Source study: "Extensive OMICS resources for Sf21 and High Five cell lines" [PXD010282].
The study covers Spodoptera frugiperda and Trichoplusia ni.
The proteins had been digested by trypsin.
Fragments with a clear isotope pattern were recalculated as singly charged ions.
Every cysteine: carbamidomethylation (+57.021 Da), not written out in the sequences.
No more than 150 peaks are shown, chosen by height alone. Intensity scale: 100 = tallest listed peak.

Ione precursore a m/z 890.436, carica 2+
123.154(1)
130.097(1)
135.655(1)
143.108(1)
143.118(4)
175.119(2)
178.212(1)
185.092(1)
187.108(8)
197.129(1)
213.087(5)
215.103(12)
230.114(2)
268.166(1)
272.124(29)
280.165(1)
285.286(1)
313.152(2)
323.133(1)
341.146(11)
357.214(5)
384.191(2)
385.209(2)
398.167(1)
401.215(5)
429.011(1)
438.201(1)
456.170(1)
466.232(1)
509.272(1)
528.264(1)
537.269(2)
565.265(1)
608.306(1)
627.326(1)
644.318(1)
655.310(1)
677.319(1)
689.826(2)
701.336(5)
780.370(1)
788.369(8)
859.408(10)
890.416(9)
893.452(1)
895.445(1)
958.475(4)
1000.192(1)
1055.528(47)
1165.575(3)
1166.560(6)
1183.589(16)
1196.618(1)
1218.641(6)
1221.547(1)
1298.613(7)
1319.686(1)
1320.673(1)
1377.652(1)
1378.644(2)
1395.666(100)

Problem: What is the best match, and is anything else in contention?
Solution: DVGIPDQPVASGGWPER 99%

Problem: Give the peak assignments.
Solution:
m/z 175.12: y_1
m/z 401.22: y_3
m/z 644.32: y_5
m/z 701.34: y_6
m/z 788.37: y_7
m/z 859.41: y_8
m/z 958.48: y_9
m/z 1055.53: y_10
m/z 528.26: y_10(2+)
m/z 1183.59: y_11
m/z 1298.61: y_12
m/z 1395.67: y_13
m/z 215.10: b_2
m/z 272.12: b_3
m/z 385.21: b_4
m/z 384.19: y_3-NH3
m/z 1165.58: y_11-H2O
m/z 1166.56: y_11-NH3
m/z 1377.65: y_13-H2O
m/z 1378.64: y_13-NH3
m/z 689.83: y_13-NH3(2+)
m/z 187.11: a_2
m/z 357.21: a_4
m/z 185.09: internal-PD-CO
m/z 197.13: internal-PV
m/z 213.09: internal-PD
m/z 268.17: internal-GIP
m/z 341.15: internal-PDQ
m/z 438.20: internal-PDQP
m/z 537.27: internal-PDQPV
m/z 608.31: internal-PDQPVA

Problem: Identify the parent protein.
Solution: Dynactin subunit 4 (LOC118268469, A0A9R0F506, Spodoptera frugiperda), residues 127 to 143 (not unique: other genes encoding it, 2).